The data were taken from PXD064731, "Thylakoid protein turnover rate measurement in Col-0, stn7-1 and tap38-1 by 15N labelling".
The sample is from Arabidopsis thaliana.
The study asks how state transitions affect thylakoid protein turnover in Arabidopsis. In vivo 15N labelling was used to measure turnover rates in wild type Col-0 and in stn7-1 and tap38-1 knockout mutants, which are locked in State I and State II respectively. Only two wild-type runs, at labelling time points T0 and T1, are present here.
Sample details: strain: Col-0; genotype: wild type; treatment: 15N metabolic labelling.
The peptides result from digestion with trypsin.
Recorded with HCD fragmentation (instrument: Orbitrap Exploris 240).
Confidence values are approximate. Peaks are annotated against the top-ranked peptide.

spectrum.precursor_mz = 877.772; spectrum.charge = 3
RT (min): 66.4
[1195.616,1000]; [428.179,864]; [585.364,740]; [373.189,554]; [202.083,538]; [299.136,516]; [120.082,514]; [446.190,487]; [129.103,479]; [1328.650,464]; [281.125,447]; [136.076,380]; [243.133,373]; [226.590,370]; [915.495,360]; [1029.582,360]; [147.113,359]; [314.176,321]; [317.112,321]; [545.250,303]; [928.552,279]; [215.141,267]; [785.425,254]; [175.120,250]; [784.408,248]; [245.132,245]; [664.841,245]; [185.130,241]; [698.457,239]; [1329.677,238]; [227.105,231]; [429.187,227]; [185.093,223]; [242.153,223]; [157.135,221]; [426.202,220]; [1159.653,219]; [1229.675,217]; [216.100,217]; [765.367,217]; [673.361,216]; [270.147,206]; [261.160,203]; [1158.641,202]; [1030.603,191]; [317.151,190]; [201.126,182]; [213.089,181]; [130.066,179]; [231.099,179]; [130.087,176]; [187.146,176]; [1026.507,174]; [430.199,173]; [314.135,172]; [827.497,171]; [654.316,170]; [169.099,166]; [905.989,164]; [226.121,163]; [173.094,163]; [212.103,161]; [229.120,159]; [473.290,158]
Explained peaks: 129.103: y_1-H2O, 130.087: y_1-NH3, 147.113: y_1, 216.100: b_2, 270.147: internal-PAT, 299.136: b_3-H2O, 317.151: b_3, 428.179: b_4-H2O, 446.190: b_4, 545.250: b_5, 585.364: y_5, 698.457: y_6, 827.497: y_7, 915.495: y_17^2, 928.552: y_8, 1029.582: y_9, 1158.641: y_10, 1159.653: y_10 iso1, 1229.675: y_11
Peptide: [Carbamyl]-ATTEVGEAPATTTEAETTELPEIVK
Confidence in the match: probable
Monoisotopic mass: 2630.2811 Da
Intensity explained: 35%
Bonds covered: 13 of 24
Residues whose order the peaks leave open: A1-T2, G6-A8, P9-E14, P21-V24